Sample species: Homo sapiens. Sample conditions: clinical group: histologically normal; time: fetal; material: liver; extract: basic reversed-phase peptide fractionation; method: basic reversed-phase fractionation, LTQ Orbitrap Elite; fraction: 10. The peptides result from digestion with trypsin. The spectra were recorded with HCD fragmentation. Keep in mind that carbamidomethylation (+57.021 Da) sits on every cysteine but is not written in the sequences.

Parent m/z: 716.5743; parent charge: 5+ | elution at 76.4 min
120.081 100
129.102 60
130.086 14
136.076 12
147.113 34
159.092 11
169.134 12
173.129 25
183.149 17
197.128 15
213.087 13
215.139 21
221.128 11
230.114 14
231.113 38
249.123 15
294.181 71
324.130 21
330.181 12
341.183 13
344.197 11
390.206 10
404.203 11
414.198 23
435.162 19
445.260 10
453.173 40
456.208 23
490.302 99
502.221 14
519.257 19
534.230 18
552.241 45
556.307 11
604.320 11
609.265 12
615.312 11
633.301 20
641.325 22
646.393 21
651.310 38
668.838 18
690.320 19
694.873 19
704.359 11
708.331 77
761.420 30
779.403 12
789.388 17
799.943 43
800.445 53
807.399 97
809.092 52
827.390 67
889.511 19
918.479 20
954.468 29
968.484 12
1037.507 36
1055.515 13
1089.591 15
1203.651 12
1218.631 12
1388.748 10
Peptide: EGHEVVGVFTVPDKDGKADPLGLEAEKDGVPVFK, 99%
Modifications: none
Backbone bonds with an ion: 20 of 33
Protein match: Cytosolic 10-formyltetrahydrofolate dehydrogenase (ALDH1L1, O75891)
Protein positions: 22-55
Protein's organism: Homo sapiens
Neutral mass: 3577.835 Da
Assignments: {"F immonium": 120.081, "y1-H2O": 129.102, "y1-NH3": 130.086, "y1": 147.113, "y3++": 197.128, "internal PD": 213.087, "internal FT-CO": 221.128, "internal FT-H2O": 231.113, "internal FT": 249.123, "y2": 294.181, "b3": 324.130, "internal PDK": 341.183, "internal PVF": 344.197, "b8++": 404.203, "b4-H2O": 435.162, "y8++": 445.260, "b4": 453.173, "internal PDKD": 456.208, "y4": 490.302, "b10-H2O++": 519.257, "b5-H2O": 534.230, "b5": 552.241, "b6-H2O": 633.301, "internal PDKDGK": 641.325, "y6": 646.393, "b6": 651.310, "b7-H2O": 690.320, "y13++": 694.873, "b7": 708.331, "y7": 761.420, "a8": 779.403, "b8-H2O": 789.388, "y15++": 799.943, "y15++ isotope": 800.445, "b8": 807.399, "y23+++": 809.092, "y8": 889.511, "b9": 954.468, "b10-H2O": 1037.507, "b10": 1055.515, "y10": 1089.591, "y11": 1218.631, "y13": 1388.748}